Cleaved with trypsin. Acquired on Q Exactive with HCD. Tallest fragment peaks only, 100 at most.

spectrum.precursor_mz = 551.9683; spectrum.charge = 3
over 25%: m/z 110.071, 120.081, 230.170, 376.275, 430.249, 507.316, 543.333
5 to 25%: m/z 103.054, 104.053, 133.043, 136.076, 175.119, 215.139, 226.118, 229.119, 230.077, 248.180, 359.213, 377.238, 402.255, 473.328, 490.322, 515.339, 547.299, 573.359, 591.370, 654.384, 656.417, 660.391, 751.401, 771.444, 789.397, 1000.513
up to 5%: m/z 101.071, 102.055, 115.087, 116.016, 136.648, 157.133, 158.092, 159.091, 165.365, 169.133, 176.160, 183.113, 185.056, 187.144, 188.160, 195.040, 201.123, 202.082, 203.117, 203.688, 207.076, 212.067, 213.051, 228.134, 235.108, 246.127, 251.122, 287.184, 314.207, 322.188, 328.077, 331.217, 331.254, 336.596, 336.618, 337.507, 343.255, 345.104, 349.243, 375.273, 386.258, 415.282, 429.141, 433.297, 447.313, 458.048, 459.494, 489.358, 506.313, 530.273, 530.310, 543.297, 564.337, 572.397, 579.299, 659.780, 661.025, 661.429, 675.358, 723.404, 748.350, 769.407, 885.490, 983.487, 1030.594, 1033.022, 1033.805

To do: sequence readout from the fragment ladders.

The precursor appears at m/z 551.9683 with charge 3+; its neutral mass is 1652.883 Da.

Start at 19.018 (water plus a proton) and follow the y series from the C-terminus:
y1 376.275: +357.257 = K(+229.16)
y2 507.316: +131.041 = M
y3 654.384: +147.068 = F
y4 769.407: +115.023 = D
MH+ - last y ion: 884.48 = residues not identified by this step

Reading the b ions from the N-terminus, with a proton (1.007) as the start:
b1 359.213: +358.206 = E with the terminal +229.16
b2 430.249: +71.036 = A
b3 543.333: +113.084 = L/I
b4 656.417: +113.084 = L/I
b5 771.444: +115.027 = D
b6 885.490: +114.046 = N
b7 1000.513: +115.023 = D
Step from the final b ion to the whole peptide (MH+ - H2O): 635.37 = residues not identified by this step

The matched sequence, [TMT6plex]-EAILDNDFMK[TMT6plex], has a theoretical mass of 1652.885 Da. These steps cannot tell L from I.

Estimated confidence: 99%
Assignments: 376.275 = y1, 507.316 = y2, 654.384 = y3, 769.407 = y4, 359.213 = b1, 430.249 = b2, 543.333 = b3, 656.417 = b4, 771.444 = b5, 885.490 = b6, 1000.513 = b7, 751.401 = y4-H2O, 983.487 = b7-NH3, 331.217 = a1, 402.255 = a2, 515.339 = a3, 201.123 = int. LD-CO, 202.082 = int. DN-CO, 229.119 = int. LD, 230.077 = int. DN, 345.104 = int. DND, 102.055 = immonium E, 104.053 = immonium M, 120.081 = immonium F, 230.170 = cleaved tag